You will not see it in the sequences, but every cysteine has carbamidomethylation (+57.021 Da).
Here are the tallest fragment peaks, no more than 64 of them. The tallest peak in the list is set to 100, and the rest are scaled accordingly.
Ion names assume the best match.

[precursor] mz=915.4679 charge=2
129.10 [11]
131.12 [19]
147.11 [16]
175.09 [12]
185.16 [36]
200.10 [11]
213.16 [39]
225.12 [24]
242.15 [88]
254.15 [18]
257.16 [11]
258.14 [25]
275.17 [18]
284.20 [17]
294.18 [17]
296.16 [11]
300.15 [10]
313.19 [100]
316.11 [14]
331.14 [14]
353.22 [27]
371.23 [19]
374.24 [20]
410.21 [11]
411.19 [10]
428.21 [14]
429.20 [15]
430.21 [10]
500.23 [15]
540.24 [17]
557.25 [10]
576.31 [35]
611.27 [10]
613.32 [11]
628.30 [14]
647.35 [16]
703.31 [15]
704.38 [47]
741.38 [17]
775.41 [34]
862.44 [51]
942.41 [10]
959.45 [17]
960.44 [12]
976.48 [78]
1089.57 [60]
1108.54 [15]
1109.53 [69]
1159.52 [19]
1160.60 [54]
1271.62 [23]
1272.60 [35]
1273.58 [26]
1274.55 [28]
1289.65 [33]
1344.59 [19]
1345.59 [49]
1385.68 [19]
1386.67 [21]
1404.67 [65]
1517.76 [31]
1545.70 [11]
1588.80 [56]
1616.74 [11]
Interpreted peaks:
- 147.11: y1 +K
- 275.17: y2 +Q
- 374.24: y3 +V
- 576.31: y4 +W[+15.9949]
- 647.35: y5 +A
- 704.38: y6 +G
- 775.41: y7 +A
- 862.44: y8 +S
- 976.48: y9 +N
- 1089.57: y10 +L
- 1160.60: y11 +A
- 1289.65: y12 +E
- 1404.67: y13 +D
- 1517.76: y14 +L
- 1588.80: y15 +A
- 242.15: b2 +IQ
- 313.19: b3 +A
- 741.38: b7
- 129.10: y1-H2O
- 257.16: y2-H2O
- 258.14: y2-NH3
- 959.45: y9-NH3
- 1386.67: y13-H2O
- 225.12: b2-NH3
- 296.16: b3-NH3
- 200.10: internal QA
- 300.15: internal ALD
- 316.11: internal DEA
- 331.14: internal GAW[+15.9949]
- 428.21: internal QALD
- 429.20: internal ALDE
- 430.21: internal W[+15.9949]VQ
Shortlist:
1) IQALDEALNSAGAW[+15.9949]VQK, probability 90%
PTMs: oxidation on W14; Chemical formula: C80H128N22O27; Calculated monoisotopic mass: 1828.9319 Da; Explained intensity: 61%; Backbone bonds with an ion: 15 of 16; Residues the ladder does not order: I1-Q2

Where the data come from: Species: Segatella baroniae B14. The sample: strain: B14; material: cells; medium: M2-B. Proteins were proteolysed with trypsin. Spectra were acquired by HCD fragmentation; the instrument was Q Exactive HF.